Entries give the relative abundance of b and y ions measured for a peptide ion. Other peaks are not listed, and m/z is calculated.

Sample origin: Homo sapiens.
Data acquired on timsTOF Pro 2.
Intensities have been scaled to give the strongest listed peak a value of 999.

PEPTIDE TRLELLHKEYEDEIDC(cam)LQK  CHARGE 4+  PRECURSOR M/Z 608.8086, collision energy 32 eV
275.171/348 y2
388.255/294 y3
432.259/453 b7++
500.283/412 b4
510.737/388 y8++
548.286/326 y4
560.827/355 b9++
575.258/278 y9++
613.367/241 b5
642.359/390 b10++
663.313/999 y5
706.880/375 b11++
721.311/276 y11++
726.451/219 b6
764.394/377 b12++
776.397/289 y6
828.915/712 b13++
863.510/228 b7
905.440/254 y7
942.971/342 b15++
1020.467/186 y8
1120.647/92 b9

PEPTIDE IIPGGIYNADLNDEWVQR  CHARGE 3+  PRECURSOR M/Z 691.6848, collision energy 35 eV
402.246/419 y3
438.271/521 b5
473.723/999 y7++
530.265/344 y8++
588.325/462 y4
680.318/422 y11++
717.368/399 y5
832.395/43 y6
946.438/426 y7
1174.549/308 y9

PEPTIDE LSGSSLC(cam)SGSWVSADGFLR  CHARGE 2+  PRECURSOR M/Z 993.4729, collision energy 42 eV
432.209/451 b5
492.293/386 y4
545.293/999 b6
607.320/793 y5
678.357/505 y6
705.324/282 b7
765.389/624 y7
849.377/516 b9
864.457/614 y8
936.409/510 b10
1194.590/375 y11
1281.622/304 y12
1441.653/739 y13

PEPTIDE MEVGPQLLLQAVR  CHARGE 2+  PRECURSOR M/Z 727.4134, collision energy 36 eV
261.090/351 b2
274.187/772 y2
345.224/717 y3
360.159/752 b3
417.180/465 b4
473.283/959 y4
586.367/999 y5
642.292/549 b6
699.451/989 y6
755.376/806 b7
812.535/608 y7
1037.647/485 y9
1094.668/712 y10
1193.736/539 y11

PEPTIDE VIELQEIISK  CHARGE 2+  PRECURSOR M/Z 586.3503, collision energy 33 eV
342.202/544 b3
347.229/999 y3
455.286/81 b4
460.313/516 y4
583.345/358 b5
589.356/667 y5
712.388/342 b6
717.414/503 y6
825.472/451 b7
830.498/251 y7
938.556/93 b8
959.541/638 y8
1072.625/180 y9

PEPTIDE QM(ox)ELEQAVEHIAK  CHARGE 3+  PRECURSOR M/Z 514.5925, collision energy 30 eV
331.234/508 y3
348.706/714 y6++
468.293/584 y4
518.228/552 b4
569.317/544 y10++
597.336/999 y5
606.272/299 b10++
647.271/339 b5
696.404/562 y6
767.441/436 y7
775.329/339 b6
895.500/289 y8
1024.542/544 y9

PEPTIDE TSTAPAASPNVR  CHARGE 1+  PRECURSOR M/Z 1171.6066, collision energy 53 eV
361.172/521 b4
458.225/373 b5
572.315/648 y5
643.352/214 y6
714.389/999 y7
983.527/417 y10

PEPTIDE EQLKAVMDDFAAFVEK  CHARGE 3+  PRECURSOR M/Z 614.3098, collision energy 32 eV
276.155/316 y2
375.224/356 y3
515.747/28 b9++
522.292/745 y4
570.325/412 b5
593.329/358 y5
664.366/999 y6
669.393/220 b6
792.411/635 y14++
800.433/339 b7
811.435/248 y7
926.462/316 y8
1030.487/361 b9
1041.489/237 y9

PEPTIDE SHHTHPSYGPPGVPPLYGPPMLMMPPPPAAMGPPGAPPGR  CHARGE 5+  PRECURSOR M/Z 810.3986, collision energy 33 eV
249.145/766 y5++
329.193/524 y3
374.709/999 y8++
426.246/547 y4
497.283/630 y5
551.247/333 b10++
554.305/392 y6
651.357/401 y7
677.818/634 b13++
685.356/821 y15++
733.882/894 y16++
748.410/383 y8
774.871/506 b15++
799.403/456 y17++
805.432/607 y9
831.413/493 b16++
941.455/470 b18++
1004.433/570 b9
1007.509/224 y11
1226.090/429 b23++
1291.611/502 b24++

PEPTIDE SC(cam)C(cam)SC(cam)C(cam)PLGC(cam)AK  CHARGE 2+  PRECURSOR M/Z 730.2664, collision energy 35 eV
248.070/634 b2
378.181/448 y3
408.101/460 b3
435.202/999 y4
495.133/328 b4
548.286/189 y5
645.339/435 y6
805.370/548 y7
815.194/199 b6
965.400/321 y8
1025.331/372 b8
1052.432/158 y9
1082.352/362 b9
1212.463/410 y10

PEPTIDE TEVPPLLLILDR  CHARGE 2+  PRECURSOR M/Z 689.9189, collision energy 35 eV
231.098/999 b2
330.166/344 b3
403.230/475 y3
427.219/666 b4
516.314/482 y4
629.398/536 y5
742.482/214 y6
952.619/486 y8
1049.672/601 y9
1148.740/456 y10

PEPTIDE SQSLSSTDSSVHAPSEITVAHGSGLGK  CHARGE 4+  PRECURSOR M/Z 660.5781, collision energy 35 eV
216.098/595 b2
303.130/467 b3
317.218/358 y3
328.180/583 y7++
374.240/529 y4
413.233/622 y9++
461.272/999 y5
503.246/447 b5
518.293/315 y6
644.294/614 b13++
655.352/447 y7
676.862/925 y14++
712.381/563 y15++
726.389/770 y8
736.337/354 b15++
780.910/361 y16++
825.458/793 y9
917.476/365 y19++
926.505/622 y10
980.417/167 b10
1025.514/513 y21++
1039.589/373 y11
1069.030/272 y22++
1079.485/591 b11
1112.546/393 y23++
1255.664/420 y13
1352.717/97 y14
1423.754/361 y15

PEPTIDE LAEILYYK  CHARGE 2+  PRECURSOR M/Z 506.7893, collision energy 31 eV
310.176/702 y2
314.171/466 b3
427.255/577 b4
473.239/663 y3
540.339/277 b5
586.324/807 y4
699.408/540 y5
828.450/999 y6
899.487/776 y7

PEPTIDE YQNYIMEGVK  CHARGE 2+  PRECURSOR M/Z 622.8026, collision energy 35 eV
292.129/709 b2
303.203/647 y3
406.172/422 b3
432.245/440 y4
563.286/731 y5
569.235/533 b4
676.370/546 y6
682.320/299 b5
839.433/524 y7
953.476/999 y8
1081.535/546 y9